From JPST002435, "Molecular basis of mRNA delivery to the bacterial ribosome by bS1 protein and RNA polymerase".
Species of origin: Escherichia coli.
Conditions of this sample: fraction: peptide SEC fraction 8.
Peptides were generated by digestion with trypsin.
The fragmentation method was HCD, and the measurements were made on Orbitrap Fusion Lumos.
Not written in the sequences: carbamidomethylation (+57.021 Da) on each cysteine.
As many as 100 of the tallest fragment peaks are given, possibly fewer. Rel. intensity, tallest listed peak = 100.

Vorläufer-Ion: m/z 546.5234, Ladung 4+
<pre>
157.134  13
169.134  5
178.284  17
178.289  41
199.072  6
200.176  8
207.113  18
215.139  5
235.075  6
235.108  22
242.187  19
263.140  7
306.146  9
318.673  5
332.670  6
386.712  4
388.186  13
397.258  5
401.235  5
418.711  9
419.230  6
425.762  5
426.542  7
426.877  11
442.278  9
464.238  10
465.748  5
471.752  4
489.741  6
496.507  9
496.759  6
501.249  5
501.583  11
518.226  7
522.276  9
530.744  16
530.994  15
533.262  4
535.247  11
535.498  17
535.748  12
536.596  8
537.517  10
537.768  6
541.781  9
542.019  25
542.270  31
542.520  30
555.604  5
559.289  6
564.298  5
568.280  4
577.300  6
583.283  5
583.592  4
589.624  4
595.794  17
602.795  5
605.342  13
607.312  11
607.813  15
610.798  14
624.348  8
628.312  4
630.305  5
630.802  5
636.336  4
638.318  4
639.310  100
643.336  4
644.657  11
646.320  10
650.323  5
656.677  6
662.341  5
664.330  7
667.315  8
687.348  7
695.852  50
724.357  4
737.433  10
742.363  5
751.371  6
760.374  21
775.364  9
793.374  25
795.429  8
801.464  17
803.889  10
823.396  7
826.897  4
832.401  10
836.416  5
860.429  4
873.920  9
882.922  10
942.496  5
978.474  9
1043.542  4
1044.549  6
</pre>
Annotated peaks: {"397.258": "y3 +HLK", "795.429": "y6 +NFH", "942.496": "y7 +F", "471.752": "y7++", "1043.542": "y8 +T", "522.276": "y8++", "595.794": "y9++ +M[+15.9949]", "639.310": "y10++ +S", "426.542": "y10+++", "695.852": "y11++ +L", "464.238": "y11+++", "760.374": "y12++ +E", "803.889": "y13++ +S", "832.401": "y14++ +G", "882.922": "y15++ +T", "650.323": "y17+++ +AL", "235.108": "b2 +YA", "306.146": "b3 +A", "419.230": "b4 +L", "577.300": "b6 +TG", "664.330": "b7 +S", "793.374": "b8 +E", "242.187": "y2-H2O", "607.312": "y10-CH4SO++", "630.305": "y10-H2O++", "630.802": "y10-NH3++", "751.371": "y12-H2O++", "823.396": "y14-H2O++", "873.920": "y15-H2O++", "559.289": "b6-H2O", "646.320": "b7-H2O", "775.364": "b8-H2O", "207.113": "a2", "636.336": "a7", "542.019": "parent-H2O++++", "542.270": "parent-NH3++++", "215.139": "LT internal", "235.075": "SM[+15.9949] internal", "426.877": "y10+++ M+1", "542.520": "parent-NH3++++ M+1", "607.813": "y10-CH4SO++ M+1"}
Putative peptide: YAALTGSELSM[+15.9949]TFNFHHLK
Confidence in the match: 99%
Mods: oxidation on M11; Chemical formula: C99H147N25O29S; Calculated mass: 2182.0517 Da; Mass error: +5.8 ppm; Matched intensity: 54%; Cleavages seen: 13 of 18; Protein's organism: Escherichia coli; Observed mass: 2182.064 Da